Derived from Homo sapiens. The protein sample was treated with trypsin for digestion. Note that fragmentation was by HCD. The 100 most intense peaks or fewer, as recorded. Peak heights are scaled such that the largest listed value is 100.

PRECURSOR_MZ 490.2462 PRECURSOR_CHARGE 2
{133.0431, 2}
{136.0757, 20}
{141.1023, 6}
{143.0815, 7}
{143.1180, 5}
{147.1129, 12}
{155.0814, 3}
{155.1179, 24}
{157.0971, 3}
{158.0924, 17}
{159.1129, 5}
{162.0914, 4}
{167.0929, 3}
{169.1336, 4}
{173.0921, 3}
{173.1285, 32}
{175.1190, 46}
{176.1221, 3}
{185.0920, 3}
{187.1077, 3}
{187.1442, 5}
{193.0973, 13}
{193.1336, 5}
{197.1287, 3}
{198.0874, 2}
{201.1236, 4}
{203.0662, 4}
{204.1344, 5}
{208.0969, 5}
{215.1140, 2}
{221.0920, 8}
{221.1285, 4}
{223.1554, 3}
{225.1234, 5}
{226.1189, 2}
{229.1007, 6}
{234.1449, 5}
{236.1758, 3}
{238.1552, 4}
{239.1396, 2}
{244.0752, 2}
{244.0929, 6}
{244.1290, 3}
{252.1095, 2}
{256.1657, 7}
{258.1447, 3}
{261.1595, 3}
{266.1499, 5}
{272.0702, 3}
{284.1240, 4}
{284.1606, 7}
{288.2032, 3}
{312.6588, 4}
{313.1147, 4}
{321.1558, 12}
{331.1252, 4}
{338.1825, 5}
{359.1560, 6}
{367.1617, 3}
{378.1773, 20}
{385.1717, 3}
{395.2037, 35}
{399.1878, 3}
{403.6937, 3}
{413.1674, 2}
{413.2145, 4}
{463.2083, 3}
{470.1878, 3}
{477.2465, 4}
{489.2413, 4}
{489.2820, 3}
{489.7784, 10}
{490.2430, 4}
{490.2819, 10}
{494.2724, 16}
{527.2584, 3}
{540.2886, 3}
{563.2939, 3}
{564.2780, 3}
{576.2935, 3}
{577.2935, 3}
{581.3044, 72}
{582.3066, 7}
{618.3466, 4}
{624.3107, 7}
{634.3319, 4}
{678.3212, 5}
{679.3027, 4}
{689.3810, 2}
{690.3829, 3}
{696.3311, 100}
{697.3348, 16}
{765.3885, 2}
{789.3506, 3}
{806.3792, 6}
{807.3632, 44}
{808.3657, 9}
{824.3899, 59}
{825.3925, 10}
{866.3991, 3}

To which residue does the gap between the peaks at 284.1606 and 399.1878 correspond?
It works out to 115.0272, which fits aspartate (D) (residue mass 115.0269).

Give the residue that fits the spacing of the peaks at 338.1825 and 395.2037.
The two peaks differ by 57.0212; this matches glycine (G), residue mass 57.0215.

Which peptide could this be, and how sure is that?
- [+42.0106]-LQDSVGYR - near certain, 99%

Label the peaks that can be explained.
immonium Y = 136.0757 | VG internal = 157.0971 | y1-NH3 = 158.0924 | SV-CO internal = 159.1129 | y1 = 175.1190 | y1 13C = 176.1221 | SV internal = 187.1077 | GY-CO internal = 193.0973 | DS internal = 203.0662 | GY internal = 221.0920 | SVG-H2O internal = 226.1189 | QD internal = 244.0929 | SVG internal = 244.1290 | a2 = 256.1657 | b2-H2O = 266.1499 | b2 = 284.1606 | QDS-H2O internal = 313.1147 | y2-NH3 = 321.1558 | QDS internal = 331.1252 | y2 = 338.1825 | DSVG internal = 359.1560 | y3-NH3 = 378.1773 | y3 = 395.2037 | b3 = 399.1878 | y7-H2O++ = 403.6937 | y4-NH3 = 477.2465 | p++ = 490.2430 | y4 = 494.2724 | y5-H2O = 563.2939 | y5-NH3 = 564.2780 | y5 = 581.3044 | y5 13C = 582.3066 | y6-H2O = 678.3212 | y6-NH3 = 679.3027 | y6 = 696.3311 | y6 13C = 697.3348 | y7-H2O = 806.3792 | y7-NH3 = 807.3632 | y7-NH3 13C = 808.3657 | y7 = 824.3899 | y7 13C = 825.3925

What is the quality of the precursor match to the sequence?
Theory gives m/z 490.2458; the error is then +0.8 ppm.

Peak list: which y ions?
y1, y2, y3, y4, y5, y6 and y7.